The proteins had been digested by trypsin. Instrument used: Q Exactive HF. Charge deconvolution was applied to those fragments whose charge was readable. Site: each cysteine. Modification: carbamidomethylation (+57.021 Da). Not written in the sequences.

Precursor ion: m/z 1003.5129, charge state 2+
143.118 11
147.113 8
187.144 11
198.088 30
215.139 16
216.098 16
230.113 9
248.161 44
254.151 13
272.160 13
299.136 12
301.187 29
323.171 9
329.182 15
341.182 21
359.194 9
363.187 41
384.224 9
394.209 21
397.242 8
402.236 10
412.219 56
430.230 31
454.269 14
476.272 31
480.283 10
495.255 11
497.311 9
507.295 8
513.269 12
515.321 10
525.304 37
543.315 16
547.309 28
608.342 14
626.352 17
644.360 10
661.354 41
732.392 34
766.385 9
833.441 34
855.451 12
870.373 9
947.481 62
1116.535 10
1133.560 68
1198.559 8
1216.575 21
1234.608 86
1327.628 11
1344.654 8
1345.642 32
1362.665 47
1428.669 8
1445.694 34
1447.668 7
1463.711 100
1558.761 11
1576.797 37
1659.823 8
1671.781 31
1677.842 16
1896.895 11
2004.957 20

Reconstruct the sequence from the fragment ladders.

Given a precursor m/z of 1003.5129 and a charge of 2+, the neutral mass equals 2005.011 Da.

Starting from water plus a proton (19.018), the y series reads from the C-terminus:
y1 147.113: +128.095 = K
y2 248.161: +101.048 = T
y3 363.187: +115.026 = D
y4 476.272: +113.085 = L/I
y5 547.309: +71.037 = A
y6 661.354: +114.045 = N
y7 732.392: +71.038 = A
y8 833.441: +101.049 = T
y9 947.481: +114.040 = N
y10 1133.560: +186.079 = W
y11 1234.608: +101.048 = T
y12 1362.665: +128.057 = Q
y13 1463.711: +101.046 = T
y14 1576.797: +113.086 = L/I
y15 1677.842: +101.045 = T
Between the last y ion and the whole peptide (MH+): 328.18 = a gap that this step does not resolve

b-ion series, N-terminus onward, starting at 1.007 (a proton):
b 216.098: +215.091 = a gap, perhaps N + T, or Q + S
b 329.182: +113.084 = L/I
b 430.230: +101.048 = T
b 543.315: +113.085 = L/I
b 644.360: +101.045 = T

These singly charged ions give only part of the sequence: [gap 215.091]LTLTQTWNTANALDTK. L stands for leucine or isoleucine, which have the same mass.

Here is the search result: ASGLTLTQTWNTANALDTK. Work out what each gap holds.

The gap of 215.091 is ASG, calculated 215.091.
The whole peptide comes to 2005.012 Da, against 2005.011 measured.

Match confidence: secure, 99%
Peaks accounted for: y13 = 1463.711, y11 = 1234.608, y10 = 1133.560, y9 = 947.481, b5-H2O = 412.219, y12 = 1362.665, y2 = 248.161, y3 = 363.187, y6 = 661.354, y14 = 1576.797, b6-H2O = 525.304, y13-H2O = 1445.694, y8 = 833.441, y7 = 732.392, y12-NH3 = 1345.642, b5 = 430.230, y4 = 476.272, b3-H2O = 198.088, a4 = 301.187, y5 = 547.309, b7-H2O = 626.352, LT internal = 215.139, b6 = 543.315, b3 = 216.098, y15 = 1677.842, b4 = 329.182, GLT internal = 272.160, GLT-H2O internal = 254.151, b9-H2O = 855.451, LT-CO internal = 187.144, a6 = 515.321, y10-NH3 = 1116.535, a5 = 402.236, b7 = 644.360, TQ internal = 230.113, SGLT internal = 359.194, y12-H2O = 1344.654, y1 = 147.113, y15-H2O = 1659.823